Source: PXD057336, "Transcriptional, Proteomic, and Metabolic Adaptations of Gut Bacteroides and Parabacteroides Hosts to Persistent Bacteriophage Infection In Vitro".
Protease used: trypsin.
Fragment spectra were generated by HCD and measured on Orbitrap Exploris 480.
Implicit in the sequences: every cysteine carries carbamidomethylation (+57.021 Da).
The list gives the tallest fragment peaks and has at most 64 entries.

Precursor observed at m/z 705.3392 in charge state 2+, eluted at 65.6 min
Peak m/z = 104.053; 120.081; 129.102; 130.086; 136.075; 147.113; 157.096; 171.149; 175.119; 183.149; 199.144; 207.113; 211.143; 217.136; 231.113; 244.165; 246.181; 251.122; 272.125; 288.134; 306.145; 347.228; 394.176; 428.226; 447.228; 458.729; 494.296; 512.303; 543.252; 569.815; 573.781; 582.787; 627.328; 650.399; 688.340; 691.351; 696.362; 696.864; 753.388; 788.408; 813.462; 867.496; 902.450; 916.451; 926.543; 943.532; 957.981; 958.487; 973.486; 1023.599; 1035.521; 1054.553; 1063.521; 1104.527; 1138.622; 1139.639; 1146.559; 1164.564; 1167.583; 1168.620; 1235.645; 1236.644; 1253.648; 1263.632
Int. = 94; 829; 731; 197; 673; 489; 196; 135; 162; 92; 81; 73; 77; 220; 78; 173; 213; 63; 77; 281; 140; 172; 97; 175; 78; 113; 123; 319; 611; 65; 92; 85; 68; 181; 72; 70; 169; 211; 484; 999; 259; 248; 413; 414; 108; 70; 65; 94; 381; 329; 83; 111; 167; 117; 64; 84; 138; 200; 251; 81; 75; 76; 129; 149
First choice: ASFMANPSMINAR
Match confidence: secure
Modifications: none
Formula: C59H96N18O18S2
Theoretical neutral mass: 1408.6591 Da
Mass error: +3.3 ppm
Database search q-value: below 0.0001
Neutral mass: 1408.664 Da
Order taken from the database: A1-F3, S8-A12
Fragment assignments: 104.05 (imm M); 120.08 (imm F); 175.12 (y(1)); 288.13 (b(3)-18); 306.15 (b(3)); 691.35 (y(6)); 788.41 (y(7)); 902.45 (y(8)); 973.49 (y(9)); 1104.53 (y(10))
Probably co-isolated: RGVDDPLYFTVK/2 at m/z 705.37, with 147.11 (y(1)); 246.18 (y(2)); 347.23 (y(3)); 428.23 (b(4)); 494.30 (y(4)); 543.25 (b(5)); 753.39 (b(7)); 867.50 (y(7)); 916.45 (b(8)); 1063.52 (b(9)); 1164.56 (b(10)); 1263.63 (b(11))